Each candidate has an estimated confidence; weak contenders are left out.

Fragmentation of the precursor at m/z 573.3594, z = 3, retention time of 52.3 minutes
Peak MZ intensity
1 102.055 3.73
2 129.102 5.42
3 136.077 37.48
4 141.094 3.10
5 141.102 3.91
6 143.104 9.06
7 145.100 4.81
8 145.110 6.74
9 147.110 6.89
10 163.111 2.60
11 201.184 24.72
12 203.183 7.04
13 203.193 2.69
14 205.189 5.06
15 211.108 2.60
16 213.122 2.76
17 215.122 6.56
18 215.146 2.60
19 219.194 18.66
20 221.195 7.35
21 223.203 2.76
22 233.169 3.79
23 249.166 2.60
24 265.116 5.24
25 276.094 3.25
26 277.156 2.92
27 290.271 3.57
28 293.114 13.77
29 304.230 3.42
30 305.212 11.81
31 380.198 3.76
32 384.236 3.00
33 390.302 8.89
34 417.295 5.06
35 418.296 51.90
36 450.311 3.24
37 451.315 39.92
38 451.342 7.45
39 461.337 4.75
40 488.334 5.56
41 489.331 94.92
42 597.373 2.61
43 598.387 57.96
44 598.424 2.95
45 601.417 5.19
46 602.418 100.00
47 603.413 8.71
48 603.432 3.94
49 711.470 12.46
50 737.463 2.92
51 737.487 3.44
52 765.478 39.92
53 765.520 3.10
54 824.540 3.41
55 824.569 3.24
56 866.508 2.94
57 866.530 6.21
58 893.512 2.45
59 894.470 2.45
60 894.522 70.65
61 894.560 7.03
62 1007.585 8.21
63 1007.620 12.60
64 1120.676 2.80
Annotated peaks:
451.315 → y1 +K(itraq8)
598.387 → y2 +F
711.470 → y3 +L
824.569 → y4 +L
418.296 → b1 +(itraq8)-I
489.331 → b2 +A
602.418 → b3 +I
765.478 → b4 +Y
894.522 → b5 +E
1007.620 → b6 +L
1120.676 → b7 +L
390.302 → a1
461.337 → a2
737.487 → a4
866.530 → a5
265.116 → int. YE-CO
277.156 → int. IY
293.114 → int. YE
102.055 → E immonium
136.077 → Y immonium
305.212 → whole tag
Likeliest peptide: (itraq8)-IAIYELLFK(itraq8)
Confidence in the match: 99%
Modifications: an iTRAQ 8-plex tag on the N-terminus and an iTRAQ 8-plex tag on K9; Chemical formula: C70[13C]14H136N16[15N]2O19; Error: -4.4 ppm; Bond coverage: 8 of 8; Measured neutral mass: 1717.056 Da; Order taken from the database: none

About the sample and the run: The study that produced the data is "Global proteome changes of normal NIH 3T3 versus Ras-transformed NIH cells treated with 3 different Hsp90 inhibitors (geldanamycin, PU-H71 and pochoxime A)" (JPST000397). The sample comes from Mus musculus. Recorded for this sample: material: cultured fibroblast cells; time: 24 h treatment; medium: DMEM with 10% fetal bovine serum; mixed in run: normal NIH-3T3 and Ras-transformed NIH-3T3 cells treated with vehicle (DMSO), geldanamycin, PU-H71 or pochoxime A. Digestion: trypsin. Analysis was carried out on TripleTOF 5600.